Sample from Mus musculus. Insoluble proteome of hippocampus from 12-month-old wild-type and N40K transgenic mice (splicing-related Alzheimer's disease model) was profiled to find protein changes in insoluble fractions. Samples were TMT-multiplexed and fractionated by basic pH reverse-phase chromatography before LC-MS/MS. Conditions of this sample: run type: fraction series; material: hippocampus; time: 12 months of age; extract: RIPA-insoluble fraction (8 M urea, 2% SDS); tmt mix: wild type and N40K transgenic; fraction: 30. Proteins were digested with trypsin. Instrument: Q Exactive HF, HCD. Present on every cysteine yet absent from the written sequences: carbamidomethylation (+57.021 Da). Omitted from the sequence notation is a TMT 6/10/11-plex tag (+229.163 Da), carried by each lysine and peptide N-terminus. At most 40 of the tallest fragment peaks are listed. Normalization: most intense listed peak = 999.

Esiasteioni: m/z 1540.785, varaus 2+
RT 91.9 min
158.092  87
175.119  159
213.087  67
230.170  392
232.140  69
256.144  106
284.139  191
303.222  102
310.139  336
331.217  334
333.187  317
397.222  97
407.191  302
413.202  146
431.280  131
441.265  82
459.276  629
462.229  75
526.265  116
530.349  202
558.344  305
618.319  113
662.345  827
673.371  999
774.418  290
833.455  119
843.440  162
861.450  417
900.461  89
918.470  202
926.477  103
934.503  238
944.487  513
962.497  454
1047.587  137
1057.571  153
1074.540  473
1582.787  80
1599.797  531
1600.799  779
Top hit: TQVDTSTLPPPDPWLEPSLDTVETGR
Certainty: 99%
PTMs: only the fixed ones
Theoretical neutral mass: 3079.5553 Da
Matched intensity: 93%
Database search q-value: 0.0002
Protein match: Disks large-associated protein 2 (Dlgap2, Q8BJ42)
Residues: 839-864
Assigned peaks:
ion	m/z
y1-17	158.092
y1	175.119
int(PD)	213.087
whole tag	230.170
y2	232.140
int(PW-28)	256.144
int(PW)	284.139
a1	303.222
int(PPD)	310.139
b1	331.217
y3	333.187
int(PWL)	397.222
int(PPPD)	407.191
int(PSLD)	413.202
a2	431.280
b2-18	441.265
b2	459.276
y4	462.229
int(PWLE)	526.265
a3	530.349
b3	558.344
y6	662.345
b4	673.371
b5	774.418
a6	833.455
b6-18	843.440
b6	861.450
a7	934.503
b7-18	944.487
b7	962.497
b8-18	1057.571
y10	1074.540
y14	1599.797
y14 isotope	1600.799